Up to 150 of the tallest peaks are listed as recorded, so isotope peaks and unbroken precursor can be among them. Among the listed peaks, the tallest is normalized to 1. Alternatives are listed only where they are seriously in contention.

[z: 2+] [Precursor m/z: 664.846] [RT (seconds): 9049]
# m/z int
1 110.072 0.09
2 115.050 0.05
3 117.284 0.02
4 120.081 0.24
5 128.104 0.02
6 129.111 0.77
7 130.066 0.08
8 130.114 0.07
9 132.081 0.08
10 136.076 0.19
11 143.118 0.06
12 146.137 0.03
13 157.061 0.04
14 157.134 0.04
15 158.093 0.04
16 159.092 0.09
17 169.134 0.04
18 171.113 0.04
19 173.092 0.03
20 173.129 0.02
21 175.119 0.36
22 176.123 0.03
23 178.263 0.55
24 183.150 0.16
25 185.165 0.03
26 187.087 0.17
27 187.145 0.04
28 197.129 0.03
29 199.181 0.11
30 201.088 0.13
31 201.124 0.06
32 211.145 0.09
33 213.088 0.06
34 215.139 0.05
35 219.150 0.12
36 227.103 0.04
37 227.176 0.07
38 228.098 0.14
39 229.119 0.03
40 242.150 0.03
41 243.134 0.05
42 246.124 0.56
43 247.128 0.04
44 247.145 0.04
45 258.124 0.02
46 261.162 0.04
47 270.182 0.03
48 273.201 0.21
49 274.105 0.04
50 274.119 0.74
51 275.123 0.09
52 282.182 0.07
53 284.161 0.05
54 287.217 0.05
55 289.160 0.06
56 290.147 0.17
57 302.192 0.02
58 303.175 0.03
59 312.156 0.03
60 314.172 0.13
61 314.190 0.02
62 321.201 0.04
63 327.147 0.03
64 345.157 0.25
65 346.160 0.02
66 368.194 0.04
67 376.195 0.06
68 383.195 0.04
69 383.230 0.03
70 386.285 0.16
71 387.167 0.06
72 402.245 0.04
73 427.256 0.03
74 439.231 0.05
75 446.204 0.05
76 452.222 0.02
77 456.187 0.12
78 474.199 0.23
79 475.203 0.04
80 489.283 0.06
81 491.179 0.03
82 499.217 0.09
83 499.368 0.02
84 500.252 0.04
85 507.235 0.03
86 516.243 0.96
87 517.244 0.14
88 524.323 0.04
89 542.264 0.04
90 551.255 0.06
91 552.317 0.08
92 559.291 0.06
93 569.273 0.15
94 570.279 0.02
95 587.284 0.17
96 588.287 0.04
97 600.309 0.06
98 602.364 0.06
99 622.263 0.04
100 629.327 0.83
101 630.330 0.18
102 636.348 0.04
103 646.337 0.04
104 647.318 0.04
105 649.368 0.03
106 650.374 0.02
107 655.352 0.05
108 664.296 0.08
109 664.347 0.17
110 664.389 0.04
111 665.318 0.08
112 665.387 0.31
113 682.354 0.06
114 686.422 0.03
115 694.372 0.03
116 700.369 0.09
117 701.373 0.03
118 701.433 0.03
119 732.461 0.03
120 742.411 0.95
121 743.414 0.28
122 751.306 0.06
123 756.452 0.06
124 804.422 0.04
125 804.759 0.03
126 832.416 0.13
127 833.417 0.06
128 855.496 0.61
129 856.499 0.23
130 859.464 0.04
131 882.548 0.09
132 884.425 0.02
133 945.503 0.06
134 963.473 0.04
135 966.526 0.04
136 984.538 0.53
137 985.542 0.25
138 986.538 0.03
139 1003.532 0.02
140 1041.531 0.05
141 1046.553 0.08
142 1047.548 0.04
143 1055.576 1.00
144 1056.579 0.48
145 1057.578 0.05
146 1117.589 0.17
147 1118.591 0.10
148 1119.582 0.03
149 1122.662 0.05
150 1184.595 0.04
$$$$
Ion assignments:
175.119: y1 +R
290.147: y2 +D
516.243: y4 +PE
629.327: y5 +I
742.411: y6 +I
855.496: y7 +L
984.538: y8 +E
1055.576: y9 +A
274.119: b2 +SW
345.157: b3 +A
474.199: b4 +E
587.284: b5 +L
700.369: b6 +I
158.093: y1-NH3
499.217: y4-NH3
966.526: y8-H2O
327.147: b3-H2O
456.187: b4-H2O
569.273: b5-H2O
682.354: b6-H2O
246.124: a2
446.204: a4
559.291: a5
173.092: int AE-CO
183.150: int IP-CO
199.181: int LI-CO
201.088: int AE
211.145: int IP
215.139: int EL-CO
227.103: int PE
227.176: int LI
243.134: int EL
258.124: int WA
314.172: int AEL
387.167: int WAE
427.256: int AELI
500.252: int WAEL
159.092: imm(W)
176.123: y1 isotope
247.128: a2 isotope
275.123: b2 isotope
346.160: b3 isotope
475.203: b4 isotope
517.244: y4 isotope
570.279: b5-H2O isotope
588.287: b5 isotope
630.330: y5 isotope
701.373: b6 isotope
743.414: y6 isotope
856.499: y7 isotope
985.542: y8 isotope
986.538: y8 2nd isotope
1056.579: y9 isotope
1057.578: y9 2nd isotope
Potential peptides: {"SWAELIIPEDR": 0.99}
Modified residues: none
Intensity explained: 61%
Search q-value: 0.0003
Species: Rhizobium etli

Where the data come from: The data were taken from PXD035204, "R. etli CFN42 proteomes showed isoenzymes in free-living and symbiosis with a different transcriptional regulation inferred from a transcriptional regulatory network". The sample analysed here came from Rhizobium etli CFN 42. Sample details: strain: CFN42; material: free-living cells; setting: free-living culture; time: 6 h growth; medium: minimal medium with ammonium chloride and succinate. enzyme=trypsin. Instrument used: LTQ. Fragmentation used: HCD.